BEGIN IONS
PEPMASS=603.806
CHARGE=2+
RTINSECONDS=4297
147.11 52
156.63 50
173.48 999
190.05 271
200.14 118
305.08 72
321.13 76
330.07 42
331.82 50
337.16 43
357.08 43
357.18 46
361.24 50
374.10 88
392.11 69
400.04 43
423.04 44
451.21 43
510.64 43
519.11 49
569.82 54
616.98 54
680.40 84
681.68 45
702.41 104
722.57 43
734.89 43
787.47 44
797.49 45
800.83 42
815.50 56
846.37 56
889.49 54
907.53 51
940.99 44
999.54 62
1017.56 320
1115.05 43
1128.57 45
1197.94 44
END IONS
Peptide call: [Acetyl]-M[Oxidation]DSLQNVTLK (confident, 99%)
Modifications: acetylation on the N-terminus and oxidation on M1
Elemental formula: C50H87N13O19S
Matched intensity: 34%
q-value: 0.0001
Protein match: glucose-6-phosphate 1-epimerase (CHLRE_07g347100v5, A8ITZ0)
Position in protein: 1-10
Order taken from the database: Q5-V7, T8-L9
Peak identities: 147.11 y1 +K, 361.24 y3 +TL, 702.41 y6 +QNV, 815.50 y7 +L, 1017.56 y9 +DS, 190.05 b1 +[Acetyl]-M[Oxidation], 305.08 b2 +D, 392.11 b3 +S, 846.37 b7, 797.49 y7-H2O, 999.54 y9-H2O, 374.10 b3-H2O

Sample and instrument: The sample comes from Chlamydomonas reinhardtii. Sample conditions: material: soluble secretome of mating gametes; extract: SDS-PAGE gel slice, tryptic digest. Digestion: trypsin. Acquisition: HCD on Orbitrap Fusion.